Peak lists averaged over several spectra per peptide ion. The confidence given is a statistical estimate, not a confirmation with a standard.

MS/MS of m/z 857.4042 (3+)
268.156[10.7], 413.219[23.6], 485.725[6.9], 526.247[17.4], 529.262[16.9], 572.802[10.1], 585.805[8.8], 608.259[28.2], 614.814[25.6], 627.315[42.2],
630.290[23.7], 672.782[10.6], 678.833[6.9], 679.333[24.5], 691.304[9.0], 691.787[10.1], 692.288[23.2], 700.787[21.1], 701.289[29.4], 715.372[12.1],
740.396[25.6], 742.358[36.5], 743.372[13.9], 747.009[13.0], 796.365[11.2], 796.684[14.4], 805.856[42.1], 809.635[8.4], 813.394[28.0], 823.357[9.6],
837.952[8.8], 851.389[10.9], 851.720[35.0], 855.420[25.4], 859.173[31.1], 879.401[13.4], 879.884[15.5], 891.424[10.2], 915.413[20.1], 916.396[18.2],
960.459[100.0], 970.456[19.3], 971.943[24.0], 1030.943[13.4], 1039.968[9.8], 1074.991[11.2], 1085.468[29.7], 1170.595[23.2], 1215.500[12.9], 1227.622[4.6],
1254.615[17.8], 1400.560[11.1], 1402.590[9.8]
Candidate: ALFC[+57.0215]HLAFPLGEEDDDIDVHTR
Certainty: high, 99%
PTMs: carbamidomethylation on C4
Explained intensity: 61%
Cleavages seen: 14 of 21
Order taken from the database: A1-C4, H5-L6, D18-V19, H20-R22
Fragment matches: 413.219 [y3], 627.315 [y5], 740.396 [y6], 855.420 [y7], 970.456 [y8], 485.725 [y8++], 1085.468 [y9], 1400.560 [y12], 700.787 [y12++], 805.856 [y14++], 879.401 [y15++], 1039.968 [y18++], 742.358 [b6], 813.394 [b7], 960.459 [b8], 529.262 [b9++], 1170.595 [b10], 585.805 [b10++], 1227.622 [b11], 678.833 [b12++], 691.787 [y12-H2O++], 692.288 [y12-NH3++], 851.389 [precursor-H2O+++], 851.720 [precursor-NH3+++], 526.247 [int(PLGEE)], 701.289 [y12++ M+1], 743.372 [b6 M+1]

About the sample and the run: Sample organism: Zea mays. Fragment ions were generated by CID.